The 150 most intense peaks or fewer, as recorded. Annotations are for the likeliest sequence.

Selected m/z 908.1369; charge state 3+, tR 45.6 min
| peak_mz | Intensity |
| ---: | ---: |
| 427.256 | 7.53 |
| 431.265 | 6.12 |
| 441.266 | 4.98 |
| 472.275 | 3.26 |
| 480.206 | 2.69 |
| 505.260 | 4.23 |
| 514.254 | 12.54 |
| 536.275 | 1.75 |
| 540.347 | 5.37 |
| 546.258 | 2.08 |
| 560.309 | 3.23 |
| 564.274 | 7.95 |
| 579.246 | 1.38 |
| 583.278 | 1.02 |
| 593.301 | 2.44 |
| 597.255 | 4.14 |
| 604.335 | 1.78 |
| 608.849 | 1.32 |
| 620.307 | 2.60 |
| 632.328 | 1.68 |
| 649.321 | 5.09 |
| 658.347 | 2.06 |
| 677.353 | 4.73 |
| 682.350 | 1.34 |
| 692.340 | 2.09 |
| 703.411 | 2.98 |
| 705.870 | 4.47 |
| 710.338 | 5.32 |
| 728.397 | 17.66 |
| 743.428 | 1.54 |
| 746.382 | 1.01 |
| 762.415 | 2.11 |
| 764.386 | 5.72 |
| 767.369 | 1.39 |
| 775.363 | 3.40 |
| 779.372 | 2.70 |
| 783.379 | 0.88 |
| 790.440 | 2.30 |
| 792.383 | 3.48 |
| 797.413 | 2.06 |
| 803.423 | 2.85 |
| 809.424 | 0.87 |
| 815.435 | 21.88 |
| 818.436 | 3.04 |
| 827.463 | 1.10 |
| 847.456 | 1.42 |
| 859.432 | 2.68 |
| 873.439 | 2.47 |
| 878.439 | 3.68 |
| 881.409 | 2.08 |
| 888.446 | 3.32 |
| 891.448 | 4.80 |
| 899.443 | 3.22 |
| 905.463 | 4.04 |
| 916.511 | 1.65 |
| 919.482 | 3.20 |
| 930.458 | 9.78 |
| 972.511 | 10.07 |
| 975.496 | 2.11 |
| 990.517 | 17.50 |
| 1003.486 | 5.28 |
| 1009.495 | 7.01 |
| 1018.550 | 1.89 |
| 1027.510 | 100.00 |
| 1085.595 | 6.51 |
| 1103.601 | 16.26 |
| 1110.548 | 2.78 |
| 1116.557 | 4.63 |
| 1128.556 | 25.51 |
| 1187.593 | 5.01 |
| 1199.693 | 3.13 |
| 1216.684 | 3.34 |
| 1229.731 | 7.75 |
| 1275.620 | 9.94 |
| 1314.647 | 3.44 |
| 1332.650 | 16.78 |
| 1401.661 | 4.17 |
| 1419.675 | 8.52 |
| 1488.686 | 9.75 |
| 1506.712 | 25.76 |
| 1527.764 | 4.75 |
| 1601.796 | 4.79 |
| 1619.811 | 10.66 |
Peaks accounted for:
427.256  b4
431.265  y4
505.260  y10-H2O^2+
514.254  y10^2+
540.347  b5
560.309  y5
597.255  PDSPAE internal
703.411  b6
710.338  y14^2+
728.397  y7
790.440  a7
797.413  y8-H2O
815.435  y8
818.436  b7
919.482  b8
930.458  y9
972.511  b9-H2O
990.517  b9
1009.495  y10-H2O
1027.510  y10
1085.595  b10-H2O
1103.601  b10
1110.548  y11-H2O
1128.556  y11
1216.684  b11
1275.620  y12
1314.647  y13-H2O
1332.650  y13
1401.661  y14-H2O
1419.675  y14
1488.686  y15-H2O
1506.712  y15
1601.796  y16-H2O
1619.811  y16
Best hit: VVDLLYDTAIISSGFTPDSPAELGNK
Certainty: 99%
Molecular formula: C122H192N28O42
Theoretical neutral mass: 2721.3749 Da
Share of listed intensity explained: 73%
Neutral mass: 2721.389 Da
Stretches of unproven order: V1-L4, P20-A21, L23-K26

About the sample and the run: Origin (species): Arabidopsis thaliana. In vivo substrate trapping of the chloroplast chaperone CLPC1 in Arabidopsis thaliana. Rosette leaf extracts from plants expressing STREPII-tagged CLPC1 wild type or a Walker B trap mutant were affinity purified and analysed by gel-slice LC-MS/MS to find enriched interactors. Sample conditions: material: rosette leaf, StrepTactin affinity eluate. Digestion protease: trypsin. Instrument = Q Exactive.